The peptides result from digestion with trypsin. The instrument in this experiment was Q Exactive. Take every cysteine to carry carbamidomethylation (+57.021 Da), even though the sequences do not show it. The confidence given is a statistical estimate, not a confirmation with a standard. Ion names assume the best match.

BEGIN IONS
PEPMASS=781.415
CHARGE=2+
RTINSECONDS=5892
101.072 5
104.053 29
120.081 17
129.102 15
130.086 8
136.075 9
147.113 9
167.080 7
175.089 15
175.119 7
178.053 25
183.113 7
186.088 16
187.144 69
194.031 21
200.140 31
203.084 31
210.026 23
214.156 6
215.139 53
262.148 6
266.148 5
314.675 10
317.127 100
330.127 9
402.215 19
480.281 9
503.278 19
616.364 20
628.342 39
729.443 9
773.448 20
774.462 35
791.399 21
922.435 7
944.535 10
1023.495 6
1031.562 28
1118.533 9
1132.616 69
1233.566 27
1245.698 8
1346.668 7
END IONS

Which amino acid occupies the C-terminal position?
Lysine, i.e. K.

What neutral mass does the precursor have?
Result 1560.815 Da; calc: (m/z − 1.00728) × 2.

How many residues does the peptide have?
14 residues in total.

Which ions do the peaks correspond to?
ion	m/z
y1 +K	147.113
y4 +DQL	503.278
y5 +L	616.364
y6 +I	729.443
y8 +SQ	944.535
y9 +S	1031.562
y10 +T	1132.616
y11 +I	1245.698
b2 +MA	203.084
b3 +N	317.127
y1-H2O	129.102
y1-NH3	130.086
a2	175.089
immonium Q	101.072
immonium M	104.053

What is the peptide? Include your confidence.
{"MANITSSQILDQLK": "99%"}

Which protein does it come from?
Ubiquitin-associated protein 2 (UBAP2, Q5T6F2), residues 368 to 381.